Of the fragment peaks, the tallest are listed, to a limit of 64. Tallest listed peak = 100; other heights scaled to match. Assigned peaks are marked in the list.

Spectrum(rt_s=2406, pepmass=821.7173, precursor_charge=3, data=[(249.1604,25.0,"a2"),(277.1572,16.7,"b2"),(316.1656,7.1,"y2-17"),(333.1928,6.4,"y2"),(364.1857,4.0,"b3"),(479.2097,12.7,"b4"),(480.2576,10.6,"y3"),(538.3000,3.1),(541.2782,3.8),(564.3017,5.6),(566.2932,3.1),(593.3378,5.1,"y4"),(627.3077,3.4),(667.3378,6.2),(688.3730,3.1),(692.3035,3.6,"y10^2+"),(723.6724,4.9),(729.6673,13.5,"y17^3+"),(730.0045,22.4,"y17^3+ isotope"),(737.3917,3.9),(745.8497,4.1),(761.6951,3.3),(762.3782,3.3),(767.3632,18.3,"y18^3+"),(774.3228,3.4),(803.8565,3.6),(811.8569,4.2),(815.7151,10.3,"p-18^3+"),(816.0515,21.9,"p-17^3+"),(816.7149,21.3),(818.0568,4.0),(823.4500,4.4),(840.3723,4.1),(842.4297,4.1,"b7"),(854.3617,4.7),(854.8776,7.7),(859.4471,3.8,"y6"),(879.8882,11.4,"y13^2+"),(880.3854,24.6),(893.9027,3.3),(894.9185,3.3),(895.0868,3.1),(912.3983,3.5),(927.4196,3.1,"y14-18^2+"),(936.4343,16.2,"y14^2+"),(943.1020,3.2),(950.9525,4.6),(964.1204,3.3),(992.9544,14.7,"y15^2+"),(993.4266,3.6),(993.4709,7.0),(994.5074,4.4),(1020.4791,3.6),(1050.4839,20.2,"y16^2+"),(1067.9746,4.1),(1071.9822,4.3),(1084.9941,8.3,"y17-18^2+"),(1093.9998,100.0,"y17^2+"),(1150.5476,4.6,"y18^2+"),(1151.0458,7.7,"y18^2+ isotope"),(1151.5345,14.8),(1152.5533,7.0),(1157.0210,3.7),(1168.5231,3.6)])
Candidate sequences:
  YLSDILHTHMDYDEHLFWK (0.99)
PTMs: none
Elemental formula: C115H159N27O32S
Theoretical neutral mass: 2462.1365 Da
Share of listed intensity explained: 64%
Backbone bonds with an ion: 12 of 18
Neutral mass: 2462.130 Da
Residues the ladder does not order: T8-H9, M10-D13, E14-H15, W18-K19

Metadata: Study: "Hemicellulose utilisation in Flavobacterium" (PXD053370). Species of origin: Flavobacterium sp. F52. Experimental condition: strain: DSM2064 (UW101); material: whole cells; medium: minimal A medium with xyloglucan. Enzymatic digestion was performed using trypsin. What were the spectra measured on? Orbitrap Fusion.